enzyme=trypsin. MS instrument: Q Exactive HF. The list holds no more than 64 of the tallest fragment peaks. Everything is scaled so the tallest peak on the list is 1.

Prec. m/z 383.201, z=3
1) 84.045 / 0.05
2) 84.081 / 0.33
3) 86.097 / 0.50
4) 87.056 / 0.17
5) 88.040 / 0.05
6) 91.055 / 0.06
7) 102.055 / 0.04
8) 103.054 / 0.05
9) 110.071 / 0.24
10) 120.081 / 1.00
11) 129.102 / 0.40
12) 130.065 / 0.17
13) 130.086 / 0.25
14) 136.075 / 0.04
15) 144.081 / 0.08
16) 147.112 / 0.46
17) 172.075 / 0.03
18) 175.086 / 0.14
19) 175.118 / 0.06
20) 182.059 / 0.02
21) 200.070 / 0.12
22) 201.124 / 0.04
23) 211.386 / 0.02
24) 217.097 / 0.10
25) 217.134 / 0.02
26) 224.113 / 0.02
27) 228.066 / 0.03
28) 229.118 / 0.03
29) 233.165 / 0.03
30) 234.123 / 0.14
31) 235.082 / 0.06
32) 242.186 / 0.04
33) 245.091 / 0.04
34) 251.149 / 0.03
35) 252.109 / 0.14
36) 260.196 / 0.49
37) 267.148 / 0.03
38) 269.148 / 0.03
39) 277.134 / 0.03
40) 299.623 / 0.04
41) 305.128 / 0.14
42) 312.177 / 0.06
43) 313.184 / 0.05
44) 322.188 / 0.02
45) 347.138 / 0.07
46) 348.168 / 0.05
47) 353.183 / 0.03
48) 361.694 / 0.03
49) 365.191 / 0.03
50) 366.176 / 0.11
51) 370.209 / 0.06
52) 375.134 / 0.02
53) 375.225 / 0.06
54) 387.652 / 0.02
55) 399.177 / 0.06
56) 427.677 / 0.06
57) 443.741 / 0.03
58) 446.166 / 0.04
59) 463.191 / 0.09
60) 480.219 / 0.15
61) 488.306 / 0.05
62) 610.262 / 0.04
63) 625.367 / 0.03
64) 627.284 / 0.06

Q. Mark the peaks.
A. y1 147.112; y2 260.196; y3 375.225; y4 488.306; y5 625.367; y5^2+ 313.184; y6^2+ 370.209; y7^2+ 443.741; y1-H2O 129.102; y1-NH3 130.086; y2-H2O 242.186; y6-NH3^2+ 361.694; b2-NH3 245.091; a1 87.056; a2 234.123; int. ID-CO 201.124; int. NH-CO 224.113; int. ID 229.118; int. HI 251.149; int. NH 252.109; int. NHI 365.191; int. HID 366.176; int. FNH 399.177; int. NHID 480.219; imm K-NH3 84.081; imm L/I 86.097; imm D 88.040; imm H 110.071; imm F 120.081

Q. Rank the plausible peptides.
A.
1) NFFNHIDIK (99%)

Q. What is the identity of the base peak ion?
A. At m/z 120.081 the ion is imm F, which denotes the immonium ion of phenylalanine.

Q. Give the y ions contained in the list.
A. y1, y2, y3, y4, y5, y6 and y7.

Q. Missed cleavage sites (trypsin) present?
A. None present.

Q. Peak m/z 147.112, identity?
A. m/z 147.112 represents y1, namely the last residue (K), charge 1+.